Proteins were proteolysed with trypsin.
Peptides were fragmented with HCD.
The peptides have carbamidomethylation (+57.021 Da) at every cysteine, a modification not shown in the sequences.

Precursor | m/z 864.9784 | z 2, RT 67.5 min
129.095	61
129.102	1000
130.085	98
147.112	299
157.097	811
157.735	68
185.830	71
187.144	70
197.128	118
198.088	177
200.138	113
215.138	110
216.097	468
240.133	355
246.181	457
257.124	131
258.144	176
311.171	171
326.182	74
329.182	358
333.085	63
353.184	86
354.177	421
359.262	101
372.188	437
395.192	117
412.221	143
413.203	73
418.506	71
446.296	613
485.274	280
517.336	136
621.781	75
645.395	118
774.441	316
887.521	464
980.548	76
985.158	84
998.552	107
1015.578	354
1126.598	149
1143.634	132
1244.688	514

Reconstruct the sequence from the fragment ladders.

The neutral mass of the precursor (m/z 864.9784, 2+) is 1727.942 Da.

y ladder as read from the C-terminus, with water plus a proton (19.018) as the base:
y1 147.112: +128.094 = K
y2 246.181: +99.069 = V
y3 359.262: +113.081 = L/I
y4 446.296: +87.034 = S
y5 517.336: +71.040 = A
y6 645.395: +128.059 = Q
y7 774.441: +129.046 = E
y8 887.521: +113.080 = L/I
y9 1015.578: +128.057 = Q
y10 1143.634: +128.056 = Q
y11 1244.688: +101.054 = T
Remaining mass between the last y ion and MH+: 484.26 = an open gap

From a start of one proton (1.007), the b ions read from the N-terminal end:
b(n) 157.097: +156.090 = a gap (could be R, or G + V, in either order)
b(n) 258.144: +101.047 = T
b(n) 372.188: +114.044 = N
b(n) 485.274: +113.086 = L/I

That gives [156.090]TNLTQQLEQASLVK; these steps do not settle the rest. L stands for leucine or isoleucine, which have the same mass.

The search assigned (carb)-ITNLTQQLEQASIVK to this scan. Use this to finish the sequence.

156.090 Da is (carb)-I, whose residues add up to 156.090.
Calculated mass 1727.942 Da; observed 1727.942 Da.

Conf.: 0.99
Peak assignments:
* 147.11 = y1
* 246.18 = y2
* 359.26 = y3
* 446.30 = y4
* 517.34 = y5
* 645.40 = y6
* 774.44 = y7
* 887.52 = y8
* 1015.58 = y9
* 1143.63 = y10
* 1244.69 = y11
* 157.10 = b1
* 258.14 = b2
* 372.19 = b3
* 485.27 = b4
* 130.09 = y1-NH3
* 998.55 = y9-NH3
* 1126.60 = y10-NH3
* 240.13 = b2-H2O
* 354.18 = b3-H2O
* 129.10 = a1
* 187.14 = internal LT-CO
* 197.13 = internal LT-H2O
* 198.09 = internal TN-H2O
* 215.14 = internal LT
* 216.10 = internal TN
* 257.12 = internal QQ
* 311.17 = internal TNL-H2O
* 329.18 = internal TNL